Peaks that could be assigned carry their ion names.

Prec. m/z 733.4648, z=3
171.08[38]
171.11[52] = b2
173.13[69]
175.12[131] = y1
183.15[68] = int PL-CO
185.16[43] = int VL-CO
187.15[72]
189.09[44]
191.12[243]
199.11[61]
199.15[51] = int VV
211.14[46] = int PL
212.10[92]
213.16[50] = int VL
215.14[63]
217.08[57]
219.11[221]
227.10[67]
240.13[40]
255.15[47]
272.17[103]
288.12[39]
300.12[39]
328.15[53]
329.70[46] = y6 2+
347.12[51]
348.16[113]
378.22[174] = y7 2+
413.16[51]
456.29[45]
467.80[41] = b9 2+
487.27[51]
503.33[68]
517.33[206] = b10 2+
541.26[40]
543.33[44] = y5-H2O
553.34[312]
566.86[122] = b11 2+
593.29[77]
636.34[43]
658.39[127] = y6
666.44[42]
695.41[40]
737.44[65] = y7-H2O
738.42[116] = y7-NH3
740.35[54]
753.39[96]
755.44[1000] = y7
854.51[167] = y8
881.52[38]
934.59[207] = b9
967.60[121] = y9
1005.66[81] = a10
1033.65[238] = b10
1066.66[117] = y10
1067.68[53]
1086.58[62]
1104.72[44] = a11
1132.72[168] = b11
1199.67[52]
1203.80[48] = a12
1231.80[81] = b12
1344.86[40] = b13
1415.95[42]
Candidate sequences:
  GLLIRPLGNVVVLVPPLSVSR: highly likely, 90%
Mods: none
Precursor mass error: +2.3 ppm
Explained intensity: 58%
Bonds covered: 9 of 20
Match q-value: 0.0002
Protein: Adenosylmethionine-8-amino-7-oxononanoate aminotransferase (bioA, A0A0K2GFS8)
Position in protein: 415-435
Species: Nitrospira moscoviensis
Precursor neutral mass: 2197.373 Da

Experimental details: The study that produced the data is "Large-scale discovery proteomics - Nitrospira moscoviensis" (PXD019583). Sampled organism(s): Nitrospira moscoviensis. Recorded for this sample: strain: M-1; genome: NZ_CP011801.1; material: cells; medium: NOB mineral salts medium with nitrite; setting: membrane bioreactor, steady state; extract: membrane protein fraction (DDM solubilised). The protease used was trypsin. Instrument used: Q Exactive.